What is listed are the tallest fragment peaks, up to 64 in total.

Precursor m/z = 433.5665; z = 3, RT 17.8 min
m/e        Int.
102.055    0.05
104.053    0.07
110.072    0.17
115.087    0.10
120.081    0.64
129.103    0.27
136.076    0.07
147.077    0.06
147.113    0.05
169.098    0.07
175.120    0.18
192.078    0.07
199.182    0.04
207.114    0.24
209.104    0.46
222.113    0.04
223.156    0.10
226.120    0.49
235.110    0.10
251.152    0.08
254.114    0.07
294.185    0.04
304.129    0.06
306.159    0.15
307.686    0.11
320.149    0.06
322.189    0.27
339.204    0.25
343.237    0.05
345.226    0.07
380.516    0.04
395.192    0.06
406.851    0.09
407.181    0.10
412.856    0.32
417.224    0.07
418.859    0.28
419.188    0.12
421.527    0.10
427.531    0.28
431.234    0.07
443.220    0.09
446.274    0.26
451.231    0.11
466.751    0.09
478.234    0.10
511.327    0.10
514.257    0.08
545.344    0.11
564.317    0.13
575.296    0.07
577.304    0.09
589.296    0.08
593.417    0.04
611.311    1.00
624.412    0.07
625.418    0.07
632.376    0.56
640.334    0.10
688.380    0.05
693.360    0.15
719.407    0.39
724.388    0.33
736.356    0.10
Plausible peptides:
* GN[Ammonia-loss]VLAHIPAHMR	tentative
Precursor neutral mass: 1297.678 Da
Peak identities:
104.05: immonium M
110.07: immonium H
175.12: y1
222.11: y3++
226.12: a3
254.11: b3
306.16: y2
322.19: internal-LAH
431.23: y7++
443.22: y3
466.75: y8++
514.26: y4
564.32: y10-NH3++
575.30: b6
611.31: y5
688.38: b7
724.39: y6

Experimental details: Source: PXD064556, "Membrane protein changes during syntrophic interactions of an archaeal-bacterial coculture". Species listed for the study: Nitratidesulfovibrio vulgaris str. Hildenborough and Methanococcus maripaludis S2. Experimental condition: material: whole cells; medium: CCMA medium, anaerobic, 37 °C; time: stationary phase. Protease used: trypsin. The spectra come from Orbitrap Exploris 480, and fragmentation was by HCD.